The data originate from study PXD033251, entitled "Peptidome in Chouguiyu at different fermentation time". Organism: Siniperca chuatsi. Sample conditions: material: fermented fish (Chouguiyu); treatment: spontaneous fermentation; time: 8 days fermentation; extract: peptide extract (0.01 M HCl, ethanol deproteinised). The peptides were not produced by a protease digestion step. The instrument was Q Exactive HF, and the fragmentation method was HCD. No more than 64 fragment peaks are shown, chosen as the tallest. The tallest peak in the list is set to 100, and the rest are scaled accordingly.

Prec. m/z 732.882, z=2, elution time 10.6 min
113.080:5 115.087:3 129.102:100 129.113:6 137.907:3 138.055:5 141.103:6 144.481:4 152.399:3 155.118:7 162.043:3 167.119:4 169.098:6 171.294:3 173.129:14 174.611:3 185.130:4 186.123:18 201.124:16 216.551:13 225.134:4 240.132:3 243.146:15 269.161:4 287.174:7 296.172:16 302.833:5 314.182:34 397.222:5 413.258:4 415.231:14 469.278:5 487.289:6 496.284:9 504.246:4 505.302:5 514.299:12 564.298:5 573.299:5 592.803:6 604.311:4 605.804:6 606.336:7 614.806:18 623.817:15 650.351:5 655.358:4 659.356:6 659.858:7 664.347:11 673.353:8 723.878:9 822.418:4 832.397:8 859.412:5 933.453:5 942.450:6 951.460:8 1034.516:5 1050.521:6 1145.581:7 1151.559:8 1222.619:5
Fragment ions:
* 505.302 = y5
* 606.336 = y6
* 822.418 = y8
* 951.460 = y9
* 1050.521 = y10
* 1151.559 = y11
* 1222.619 = y12
* 243.146 = b3
* 314.182 = b4
* 415.231 = b5
* 514.299 = b6
* 859.412 = b9
* 1145.581 = b12
* 573.299 = b12^2
* 623.817 = b13^2
* 673.353 = b14^2
* 201.124 = y2-18
* 487.289 = y5-18
* 933.453 = y9-18
* 225.134 = b3-18
* 296.172 = b4-18
* 397.222 = b5-18
* 496.284 = b6-18
* 942.450 = b10-18
* 564.298 = b12-18^2
* 614.806 = b13-18^2
* 664.347 = b14-18^2
* 723.878 = parent-18^2
* 186.123 = int(GK)
Best candidate: GGKATVETDTGKTVT
Reliability: confident, 99%
Modified residues: none; Molecular formula: C60H105N17O25; Intensity explained: 51%; Backbone bonds with an ion: 10 of 14